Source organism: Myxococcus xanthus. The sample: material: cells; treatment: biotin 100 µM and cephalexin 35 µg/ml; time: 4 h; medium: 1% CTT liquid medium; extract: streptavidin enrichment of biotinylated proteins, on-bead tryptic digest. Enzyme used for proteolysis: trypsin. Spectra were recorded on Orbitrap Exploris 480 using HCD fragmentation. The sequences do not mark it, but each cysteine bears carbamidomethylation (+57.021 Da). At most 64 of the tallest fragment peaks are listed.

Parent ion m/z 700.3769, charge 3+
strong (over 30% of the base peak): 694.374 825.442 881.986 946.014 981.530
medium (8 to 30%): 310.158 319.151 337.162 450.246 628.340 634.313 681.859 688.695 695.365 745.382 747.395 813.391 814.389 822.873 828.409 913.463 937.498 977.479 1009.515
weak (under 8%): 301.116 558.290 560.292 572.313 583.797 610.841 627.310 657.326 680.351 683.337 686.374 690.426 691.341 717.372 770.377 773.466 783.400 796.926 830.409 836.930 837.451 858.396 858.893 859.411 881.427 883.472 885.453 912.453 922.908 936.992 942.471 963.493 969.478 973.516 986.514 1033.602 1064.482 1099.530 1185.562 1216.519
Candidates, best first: {"HAQLGVTQVRPEAFTAAFR": "99%"}
Modifications: none | Calculated mass: 2098.1072 Da | Precursor error: +0.8 ppm | Matched intensity: 51% | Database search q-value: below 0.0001 | Order not fixed by the main ion series: T7-R10, E12-A13, F14-R19
Annotated peaks: b3-H2O = 319.151, b3 = 337.162, b4 = 450.246, b13++ = 694.374, y13++ = 747.395, y14++ = 796.926, y15++ = 825.442, y16++ = 881.986, y8 = 912.453, y17-NH3++ = 937.498, y17++ = 946.014, y18++ = 981.530, y9 = 1009.515